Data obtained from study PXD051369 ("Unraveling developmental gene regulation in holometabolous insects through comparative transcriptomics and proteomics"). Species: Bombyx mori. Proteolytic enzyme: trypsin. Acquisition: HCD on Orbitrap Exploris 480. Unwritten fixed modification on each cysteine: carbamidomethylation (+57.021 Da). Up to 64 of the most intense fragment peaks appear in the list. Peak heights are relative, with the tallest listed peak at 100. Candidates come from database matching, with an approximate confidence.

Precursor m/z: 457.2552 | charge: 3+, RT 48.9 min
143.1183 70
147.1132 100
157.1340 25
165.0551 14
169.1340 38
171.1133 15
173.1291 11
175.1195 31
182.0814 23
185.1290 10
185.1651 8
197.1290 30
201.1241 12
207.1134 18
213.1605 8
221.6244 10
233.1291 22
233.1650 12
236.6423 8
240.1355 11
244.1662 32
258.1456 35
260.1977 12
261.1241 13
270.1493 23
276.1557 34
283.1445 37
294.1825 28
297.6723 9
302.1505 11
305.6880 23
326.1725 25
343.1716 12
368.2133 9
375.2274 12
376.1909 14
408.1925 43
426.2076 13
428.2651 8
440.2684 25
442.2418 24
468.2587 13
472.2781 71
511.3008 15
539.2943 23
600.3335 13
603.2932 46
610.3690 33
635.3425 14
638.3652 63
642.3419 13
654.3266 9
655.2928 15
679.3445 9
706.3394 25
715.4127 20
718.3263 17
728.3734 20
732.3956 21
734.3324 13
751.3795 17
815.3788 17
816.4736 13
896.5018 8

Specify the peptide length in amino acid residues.
12 amino acid residues.

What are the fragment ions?
147.1132 y1
276.1557 y2
375.2274 y3
472.2781 y4
236.6423 y4^2
635.3425 y5
732.3956 y6
171.1133 b2
442.2418 b4
221.6244 b4^2
539.2943 b5
270.1493 b5^2
638.3652 b6
368.2133 b7^2
143.1183 a2
258.1456 a3
511.3008 a5
610.3690 a6
294.1825 PVP internal
326.1725 PVE internal
468.2587 VDRP internal

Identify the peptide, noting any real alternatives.
AVDRPVPYPVEK
Posterior probability: 99%

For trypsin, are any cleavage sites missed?
None present.

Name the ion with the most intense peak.
Ion: y1. m/z: 147.1132. Corresponds to the last residue (K), charge 1+.

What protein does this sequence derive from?
Putative cuticle protein (BmorCPG13, C0H6E0), residues 102 to 113.

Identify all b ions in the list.
b2, b4, b5, b6 and b7.